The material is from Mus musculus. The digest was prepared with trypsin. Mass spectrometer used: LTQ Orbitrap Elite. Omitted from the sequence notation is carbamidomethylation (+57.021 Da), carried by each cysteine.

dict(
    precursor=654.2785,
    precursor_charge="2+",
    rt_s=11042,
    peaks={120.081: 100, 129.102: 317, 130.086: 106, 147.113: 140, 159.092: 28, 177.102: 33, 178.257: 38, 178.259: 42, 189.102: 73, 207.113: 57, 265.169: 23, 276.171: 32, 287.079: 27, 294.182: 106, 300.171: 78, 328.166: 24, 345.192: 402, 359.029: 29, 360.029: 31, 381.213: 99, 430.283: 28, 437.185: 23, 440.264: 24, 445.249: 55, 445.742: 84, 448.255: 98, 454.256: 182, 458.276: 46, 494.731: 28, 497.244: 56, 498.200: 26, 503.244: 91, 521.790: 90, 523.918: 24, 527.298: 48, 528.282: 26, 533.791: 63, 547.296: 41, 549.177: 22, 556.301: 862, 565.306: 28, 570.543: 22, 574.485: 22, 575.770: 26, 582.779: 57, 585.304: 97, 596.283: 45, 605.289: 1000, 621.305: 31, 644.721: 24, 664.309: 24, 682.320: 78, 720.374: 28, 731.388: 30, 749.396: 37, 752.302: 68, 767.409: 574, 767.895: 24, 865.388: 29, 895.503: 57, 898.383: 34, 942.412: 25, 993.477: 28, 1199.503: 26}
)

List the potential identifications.
S[+79.9663]FKLS[+79.9663]GFSFK
Assignment confidence: very strong

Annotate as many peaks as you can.
y1 147.11, y2 294.18, y3 381.21, y4 528.28, y5 585.30, y6 752.30, y7 865.39, y8 993.48, y8 2+ 497.24, y1-H2O 129.10, y1-NH3 130.09, y2-H2O 276.17, y7-H3PO4 767.41, y8-H3PO4 895.50, y8-H3PO4 2+ 448.26, y9-H3PO4 2+ 521.79, b3-H3PO4 345.19, b4-H3PO4 458.28, a2 287.08, precursor-H3PO4 2+ 605.29, F immonium 120.08